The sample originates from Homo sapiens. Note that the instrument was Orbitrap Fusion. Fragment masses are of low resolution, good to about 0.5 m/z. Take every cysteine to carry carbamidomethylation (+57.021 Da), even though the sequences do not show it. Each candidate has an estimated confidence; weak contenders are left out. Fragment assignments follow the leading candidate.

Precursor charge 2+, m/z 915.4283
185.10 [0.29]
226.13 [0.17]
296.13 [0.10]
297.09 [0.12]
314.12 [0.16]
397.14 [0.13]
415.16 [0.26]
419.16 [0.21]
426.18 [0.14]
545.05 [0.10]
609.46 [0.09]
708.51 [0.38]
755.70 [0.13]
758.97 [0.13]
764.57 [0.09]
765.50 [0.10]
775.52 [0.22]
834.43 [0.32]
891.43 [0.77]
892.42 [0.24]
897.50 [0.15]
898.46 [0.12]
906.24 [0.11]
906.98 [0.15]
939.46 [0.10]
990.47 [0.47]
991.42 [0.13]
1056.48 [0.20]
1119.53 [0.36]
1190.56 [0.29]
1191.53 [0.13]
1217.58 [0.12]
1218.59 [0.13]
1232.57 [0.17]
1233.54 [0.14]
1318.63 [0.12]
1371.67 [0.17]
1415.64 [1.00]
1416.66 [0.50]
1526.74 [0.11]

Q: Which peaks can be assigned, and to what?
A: y3 +PHR(+10) at 419.16, y7 at 834.43, y8 +G at 891.43, y9 +V at 990.47, y10 +E at 1119.53, y11 +A at 1190.56, y12 +Q at 1318.63, y13 +P at 1415.64, y13++ at 708.51, y14++ +T at 758.97, b3 +PSE at 314.12, b4 +T at 415.16, b9 at 939.46, b3-H2O at 296.13, b3-NH3 at 297.09, b4-H2O at 397.14, b2 or y1 at 185.10, p-H2O++ at 906.24, y8 isotope at 892.42, y9 isotope at 991.42, y11 isotope at 1191.53, y13 isotope at 1416.66

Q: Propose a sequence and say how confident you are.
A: PSETPQAEVGPTGCPHR(+10) (confidence 0.99)